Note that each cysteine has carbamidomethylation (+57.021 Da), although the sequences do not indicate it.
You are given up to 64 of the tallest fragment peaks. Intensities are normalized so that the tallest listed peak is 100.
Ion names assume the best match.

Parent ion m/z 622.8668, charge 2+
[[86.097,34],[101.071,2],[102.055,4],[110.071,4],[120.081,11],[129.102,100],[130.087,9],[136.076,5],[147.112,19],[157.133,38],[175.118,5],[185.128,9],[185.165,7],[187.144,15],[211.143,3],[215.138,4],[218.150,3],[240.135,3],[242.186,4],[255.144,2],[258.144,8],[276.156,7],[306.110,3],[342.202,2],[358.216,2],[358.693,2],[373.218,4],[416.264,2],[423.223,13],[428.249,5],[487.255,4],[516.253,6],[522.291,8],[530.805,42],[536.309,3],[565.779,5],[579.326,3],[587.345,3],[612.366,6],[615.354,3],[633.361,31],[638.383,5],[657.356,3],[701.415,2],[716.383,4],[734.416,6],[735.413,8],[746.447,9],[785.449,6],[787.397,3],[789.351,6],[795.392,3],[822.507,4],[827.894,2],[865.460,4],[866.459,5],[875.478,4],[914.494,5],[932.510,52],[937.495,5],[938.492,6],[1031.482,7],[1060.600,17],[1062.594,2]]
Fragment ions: y1-H2O = 129.102 | y8 = 932.510 | y9++ = 530.805 | a2 = 157.133 | Imm-L/I = 86.097 | y5 = 633.361 | y1 = 147.112 | y9 = 1060.600 | y3 = 423.223 | Imm-F = 120.081 | y6 = 746.447 | y1-NH3 = 130.087 | b2 = 185.128 | y2-H2O = 258.144 | y9-NH3++ = 522.291 | y2 = 276.156 | b6 = 612.366 | IKGE internal = 428.249 | y8-H2O = 914.494 | IK internal = 242.186 | PLFE internal = 487.255 | y7 = 875.478 | b8 = 822.507 | Imm-E = 102.055 | LP internal = 211.143 | y4 = 536.309 | y5-H2O = 615.354 | y10++ = 587.345
Top hit: AIKGELPLFEK - 0.99
PTMs: none
Theoretical neutral mass: 1243.7176 Da
Error: +1.1 ppm
Bonds covered: 10 of 10
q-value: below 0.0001
Taxon: Bacillus atrophaeus
Precursor neutral mass: 1243.719 Da
Probable second peptide in the scan: TGM[Oxidation]AMTFITPR (2+), giving y1 = 175.118 | b3 = 306.110 | y3 = 373.218 | y6 = 734.416 | y7 = 865.460

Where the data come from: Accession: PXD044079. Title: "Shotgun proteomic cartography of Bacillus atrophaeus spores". The specimen is from Bacillus atrophaeus ATCC 9372. Shotgun proteomics was used to catalogue the proteome of Bacillus atrophaeus spores, a biological indicator used to test decontamination procedures. Four spore protein samples were analysed. Experimental condition: strain: ATCC 9372; material: spores; extract: SDS-PAGE single band, trypsin digest. For digestion, trypsin was used. Instrument = Q Exactive HF.